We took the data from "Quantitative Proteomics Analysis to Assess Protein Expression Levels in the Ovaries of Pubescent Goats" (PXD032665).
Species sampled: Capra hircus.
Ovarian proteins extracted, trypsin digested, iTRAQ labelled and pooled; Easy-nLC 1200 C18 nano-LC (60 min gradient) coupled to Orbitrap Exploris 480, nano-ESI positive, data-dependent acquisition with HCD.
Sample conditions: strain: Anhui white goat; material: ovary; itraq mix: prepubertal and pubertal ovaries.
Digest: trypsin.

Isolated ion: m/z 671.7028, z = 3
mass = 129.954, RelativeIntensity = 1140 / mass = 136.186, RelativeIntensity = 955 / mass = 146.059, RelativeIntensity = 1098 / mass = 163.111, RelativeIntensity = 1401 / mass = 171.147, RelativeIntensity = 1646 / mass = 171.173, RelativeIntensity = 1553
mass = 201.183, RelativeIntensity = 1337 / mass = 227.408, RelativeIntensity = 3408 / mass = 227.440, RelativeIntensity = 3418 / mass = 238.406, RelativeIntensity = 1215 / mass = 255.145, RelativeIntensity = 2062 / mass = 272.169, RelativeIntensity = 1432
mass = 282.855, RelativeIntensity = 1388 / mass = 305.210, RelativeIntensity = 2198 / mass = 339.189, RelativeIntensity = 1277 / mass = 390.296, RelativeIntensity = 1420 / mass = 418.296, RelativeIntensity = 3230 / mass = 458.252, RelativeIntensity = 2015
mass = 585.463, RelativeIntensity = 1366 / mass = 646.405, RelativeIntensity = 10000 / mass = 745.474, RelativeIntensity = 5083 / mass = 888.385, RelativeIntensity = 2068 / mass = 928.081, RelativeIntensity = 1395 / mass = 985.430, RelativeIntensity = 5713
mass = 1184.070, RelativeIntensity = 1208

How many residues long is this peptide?
A total of 15 residues.

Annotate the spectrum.
  646.405 b3
  985.430 y8
  745.474 b4
  418.296 b1
  305.210 tag ion
  888.385 y7
  255.145 y2-NH3
  458.252 y3
  272.169 y2
  390.296 a1

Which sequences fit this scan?
[iTRAQ8plex]-ILDVIGLPGEEDWPR
Probability correct: 99%
Other candidates: none close

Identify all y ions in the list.
y2, y3, y7 and y8.

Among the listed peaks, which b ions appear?
b1, b3 and b4.

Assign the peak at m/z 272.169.
The peak at m/z 272.169 is y2: the last 2 residues (PR), charge 1+.